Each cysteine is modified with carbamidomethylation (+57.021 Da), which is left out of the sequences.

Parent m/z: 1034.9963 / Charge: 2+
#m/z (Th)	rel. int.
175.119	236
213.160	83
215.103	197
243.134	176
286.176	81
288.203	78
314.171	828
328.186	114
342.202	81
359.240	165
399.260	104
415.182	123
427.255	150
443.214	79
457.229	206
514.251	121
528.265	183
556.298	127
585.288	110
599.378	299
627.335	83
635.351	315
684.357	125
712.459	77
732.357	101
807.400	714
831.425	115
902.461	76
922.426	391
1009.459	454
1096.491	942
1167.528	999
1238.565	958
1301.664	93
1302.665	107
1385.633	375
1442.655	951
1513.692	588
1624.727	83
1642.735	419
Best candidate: VDVIEAGFAASSN[Deamidated]GDFEAIR (confidence 0.99)
Monoisotopic mass: 2067.9749 Da
Error: +1.5 ppm
Cleavages seen: 16 of 19
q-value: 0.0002
Taxon: Cupriavidus necator
Measured neutral mass: 2067.978 Da
Residues the ladder does not order: V1-D2, G14-D15, F16-E17
Annotated peaks: 175.12 (y_1), 288.20 (y_2), 359.24 (y_3), 635.35 (y_5), 807.40 (y_7), 922.43 (y_8), 1009.46 (y_9), 1096.49 (y_10), 1167.53 (y_11), 1238.57 (y_12), 1385.63 (y_13), 1442.66 (y_14), 1513.69 (y_15), 1642.74 (y_16), 215.10 (b_2), 314.17 (b_3), 427.26 (b_4), 556.30 (b_5), 627.34 (b_6), 684.36 (b_7), 831.43 (b_8), 902.46 (b_9), 1624.73 (y_16-H2O), 286.18 (a_3), 399.26 (a_4), 213.16 (VI internal), 243.13 (IE internal), 328.19 (DVI internal), 342.20 (VIE internal), 457.23 (DVIE internal)

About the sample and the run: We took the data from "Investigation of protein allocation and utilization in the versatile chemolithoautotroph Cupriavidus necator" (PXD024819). The sample derives from Cupriavidus necator H16. Recorded for this sample: strain: H16 (DSM 428); genome: GCA_000009285.2; material: whole cells; setting: chemostat steady state; medium: minimal medium, ammonium limitation (fructose carbon source); dilution rate: 0.20 per hour. Protease for the digest: trypsin. The spectra come from Q Exactive HF, and fragmentation was by HCD.